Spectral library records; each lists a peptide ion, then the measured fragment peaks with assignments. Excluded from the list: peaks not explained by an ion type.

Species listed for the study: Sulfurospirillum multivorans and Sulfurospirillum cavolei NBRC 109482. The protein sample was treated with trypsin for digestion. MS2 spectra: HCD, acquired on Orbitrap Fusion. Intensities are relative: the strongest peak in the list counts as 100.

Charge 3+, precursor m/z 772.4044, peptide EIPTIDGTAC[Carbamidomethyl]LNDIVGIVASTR
133.043   4 imm. C(cam)
171.113   6 int(GI)
175.119   7 y_1+
181.097   4 int(PT-H2O)
199.108   6 int(PT)
201.123   5 int(ID-CO)
215.139   22 a_2+
228.134   3 int(LN)
229.118   2 int(ID)
230.077   6 int(ND)
243.134   8 b_2+
270.181   4 int(IVG)
276.167   4 y_2+
284.197   2 int(IVA)
312.191   2 a_3+
343.161   9 int(LND)
363.199   13 y_3+
423.224   4 b_4-H2O+
427.219   14 int(PTID)
434.236   22 y_4+
441.234   3 b_4+
484.241   3 int(PTIDG)
503.192   8 int(C[Carbamidomethyl]LND)
533.305   35 y_5+
536.308   6 b_5-H2O+
585.288   4 int(PTIDGT)
646.389   14 y_6+
703.410   100 y_7+
802.479   79 y_8+
880.441   3 b_9-H2O+
898.453   4 b_9+
915.563   10 y_9+
1030.590   8 y_10+
1058.482   3 b_10+
1144.632   10 y_11+
1257.718   3 y_12+
1400.635   6 b_13+
Chance of being right: 99%

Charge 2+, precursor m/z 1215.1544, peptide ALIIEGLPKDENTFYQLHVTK
110.071   30 imm. H
157.133   8 a_2+
185.128   28 b_2+
226.155   13 int(PK)
237.134   14 int(HV)
243.134   12 int(IE)
298.212   79 b_3+
300.155   17 int(IEG)
347.229   12 y_3+
383.302   8 a_4+
411.296   22 b_4+
413.239   11 int(IIEG)
484.289   31 y_4+
540.340   13 b_5+
569.366   26 a_6+
579.349   9 b_6-H2O+
597.360   100 b_6+
682.450   16 a_7+
710.445   31 b_7+
725.430   15 y_6+
860.439   54 y_14++
888.494   15 y_7+
945.492   27 y_16++
973.519   8 b_17++
1010.012   12 y_17++
1042.047   52 b_18++
1050.620   12 b_10+
1066.556   17 y_18++
1091.581   33 b_19++
1123.097   9 y_19++
1123.597   15 y_19++ M+1
1142.105   14 b_20++
1206.152   25 precursor-H2O++
1206.653   42 precursor-NH3++
1379.697   9 y_11+
1494.723   12 y_12+
1719.870   84 y_14+
1889.975   9 y_16+
Chance of being right: 99%

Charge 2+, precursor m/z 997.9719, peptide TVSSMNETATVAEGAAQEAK
129.102   5 y_1-H2O+
147.113   6 y_1+
173.128   35 a_2+
201.123   32 b_2+
218.150   12 y_2+
244.093   7 int(NE)
246.090   6 int(MN)
288.155   9 b_3+
327.130   5 int(NET-H2O)
329.146   4 int(AQE)
329.182   9 y_3-H2O+
345.140   5 int(NET)
347.192   10 y_3+
357.177   17 b_4-H2O+
375.133   5 int(MNE)
375.187   6 b_4+
420.155   6 int(SSMN)
458.225   6 y_4-NH3+
475.251   15 y_4+
488.217   9 b_5-H2O+
546.288   25 y_5+
602.261   4 b_6-H2O+
603.243   4 b_6-NH3+
617.325   9 y_6+
620.271   5 b_6+
674.347   46 y_7+
731.304   6 b_7-H2O+
732.283   4 b_7-NH3+
749.314   9 b_7+
785.380   5 y_8-H2O+
803.390   33 y_8+
832.353   4 b_8-H2O+
857.397   4 y_9-NH3+
874.427   100 y_9+
903.389   9 b_9-H2O+
921.399   4 b_9+
973.496   37 y_10+
1004.437   5 b_10-H2O+
1074.543   58 y_11+
1127.569   5 y_12-H2O+
1145.580   45 y_12+
1228.619   4 y_13-H2O+
1246.628   49 y_13+
1357.662   5 y_14-H2O+
1375.671   18 y_14+
1489.714   23 y_15+
1620.755   4 y_16+
1794.817   5 y_18+
Chance of being right: 99%